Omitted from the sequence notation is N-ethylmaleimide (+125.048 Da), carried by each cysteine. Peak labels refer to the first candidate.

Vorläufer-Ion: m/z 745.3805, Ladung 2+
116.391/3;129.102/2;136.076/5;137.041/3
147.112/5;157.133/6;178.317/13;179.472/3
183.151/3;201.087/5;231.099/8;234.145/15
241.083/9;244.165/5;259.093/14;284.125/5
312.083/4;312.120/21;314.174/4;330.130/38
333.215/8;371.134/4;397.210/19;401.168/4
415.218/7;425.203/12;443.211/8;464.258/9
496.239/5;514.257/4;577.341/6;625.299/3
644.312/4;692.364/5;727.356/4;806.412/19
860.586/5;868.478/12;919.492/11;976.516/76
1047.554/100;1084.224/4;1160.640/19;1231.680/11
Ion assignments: 147.11 y1 +K, 234.15 y2 +S, 333.22 y3 +V, 464.26 y4 +M, 577.34 y5 +I, 692.36 y6 +D, 806.41 y7 +N, 919.49 y8 +L, 976.52 y9 +G, 1047.55 y10 +A, 1160.64 y11 +I, 1231.68 y12 +A, 259.09 b2 +EE, 330.13 b3 +A, 443.21 b4 +I, 514.26 b5 +A, 129.10 y1-H2O, 241.08 b2-H2O, 312.12 b3-H2O, 425.20 b4-H2O, 496.24 b5-H2O, 231.10 a2, 415.22 a4, 201.09 internal EA, 314.17 internal EAI
Sequence: EEAIAGLNDIMVSK (0.99)
Monoisotopic mass: 1488.7494 Da | Mass error: -2.0 ppm | Bond coverage: 12 of 13 | Order taken from the database: none

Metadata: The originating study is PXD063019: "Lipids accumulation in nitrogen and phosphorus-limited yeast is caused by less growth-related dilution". Species in the dataset: Yarrowia lipolytica and Rhodotorula toruloides. Sample conditions: strain: IFO0880; material: cells; method: label-free data-dependent acquisition, Orbitrap Fusion Lumos. Cleavage enzyme: trypsin. Fragmentation was carried out by HCD.